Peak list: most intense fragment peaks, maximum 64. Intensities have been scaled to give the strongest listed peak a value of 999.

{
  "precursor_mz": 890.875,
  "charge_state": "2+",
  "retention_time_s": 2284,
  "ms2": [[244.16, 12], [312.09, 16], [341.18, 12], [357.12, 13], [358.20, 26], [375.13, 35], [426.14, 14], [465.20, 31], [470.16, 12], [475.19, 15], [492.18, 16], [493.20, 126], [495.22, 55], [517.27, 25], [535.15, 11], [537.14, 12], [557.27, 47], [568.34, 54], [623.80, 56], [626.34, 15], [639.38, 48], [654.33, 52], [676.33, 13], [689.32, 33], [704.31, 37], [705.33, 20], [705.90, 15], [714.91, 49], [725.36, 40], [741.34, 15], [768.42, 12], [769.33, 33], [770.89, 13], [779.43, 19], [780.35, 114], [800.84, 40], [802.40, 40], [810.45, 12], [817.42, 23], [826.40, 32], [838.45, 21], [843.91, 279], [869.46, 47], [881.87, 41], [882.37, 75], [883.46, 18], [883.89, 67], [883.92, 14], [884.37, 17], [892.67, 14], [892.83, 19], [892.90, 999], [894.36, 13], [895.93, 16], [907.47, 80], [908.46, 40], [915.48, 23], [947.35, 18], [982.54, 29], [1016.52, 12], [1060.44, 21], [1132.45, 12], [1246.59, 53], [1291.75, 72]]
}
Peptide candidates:
1. ENMC[Carbamidomethyl]PSMNLFSHGTR (0.60)
Measured neutral mass: 1779.735 Da
Fragment assignments:
- 357.12: b3-H2O+
- 375.13: b3+
- 535.15: b4+
- 557.27: y5+
- 623.80: y11++
- 769.33: y13++
- 817.42: y7+
- 881.87: precursor-H2O++
- 882.37: precursor-NH3++
- 1246.59: y11+

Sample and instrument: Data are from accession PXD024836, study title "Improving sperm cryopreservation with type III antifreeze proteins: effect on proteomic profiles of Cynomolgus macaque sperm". The sample: organism: Macaca fascicularis; material: sperm. The proteins were cleaved with trypsin. Tandem mass spectra were obtained on timsTOF Pro.